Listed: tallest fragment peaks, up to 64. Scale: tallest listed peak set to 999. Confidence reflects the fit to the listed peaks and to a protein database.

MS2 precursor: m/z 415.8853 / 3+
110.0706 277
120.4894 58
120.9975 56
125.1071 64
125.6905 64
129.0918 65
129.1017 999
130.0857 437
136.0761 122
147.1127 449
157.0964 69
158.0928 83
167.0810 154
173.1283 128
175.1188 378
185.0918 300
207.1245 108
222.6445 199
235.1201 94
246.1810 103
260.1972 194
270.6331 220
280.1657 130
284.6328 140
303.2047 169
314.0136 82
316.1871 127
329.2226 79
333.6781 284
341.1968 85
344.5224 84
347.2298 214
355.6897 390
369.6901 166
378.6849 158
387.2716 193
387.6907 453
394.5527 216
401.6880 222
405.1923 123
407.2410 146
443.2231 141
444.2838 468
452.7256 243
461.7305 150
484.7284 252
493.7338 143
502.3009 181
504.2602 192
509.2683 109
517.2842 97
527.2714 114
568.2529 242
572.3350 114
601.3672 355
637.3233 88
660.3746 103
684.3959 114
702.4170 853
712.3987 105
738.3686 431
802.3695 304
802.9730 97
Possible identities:
  TM(+15.99)RYPHPSIK, 99%
Mods: oxidation on M2
Molecular formula: C55H88N16O15S
Calculated mass: 1244.6336 Da
Cleavages seen: 6 of 9
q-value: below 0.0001
Protein: Ribosomal protein RPS4 (RPS4, A0A125YYJ1)
Protein positions: 195-204
Species: Toxoplasma gondii
Precursor neutral mass: 1244.634 Da
Fragment assignments: 129.1017 -> y1-H2O | 444.2838 -> y4 | 147.1127 -> y1 | 130.0857 -> y1-NH3 | 738.3686 -> b6-CH4SO | 802.3695 -> b6 | 185.0918 -> b2-CH4SO | 110.0706 -> Imm-H | 484.7284 -> b8-H2O(2+) | 568.2529 -> b4 | 401.6880 -> b6(2+) | 394.5527 -> parent-CH4SO(3+) | 347.2298 -> y3 | 222.6445 -> y4(2+) | 260.1972 -> y2 | 504.2602 -> b4-CH4SO | 493.7338 -> b8(2+) | 284.6328 -> b4(2+) | 405.1923 -> b3 | 136.0761 -> Imm-Y | 341.1968 -> b3-CH4SO | 329.2226 -> y3-H2O
Likely also present: KTVDVLR, 2+, precursor 415.76. Ions: 175.1188 -> y1 | 387.2716 -> y3 | 502.3009 -> y4 | 601.3672 -> y5 | 702.4170 -> y6

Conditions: Source species: Toxoplasma gondii ME49. Sample details: strain: ME49; extract: in-gel tryptic digest. The peptides result from digestion with trypsin. Mass spectrometer: Orbitrap Eclipse.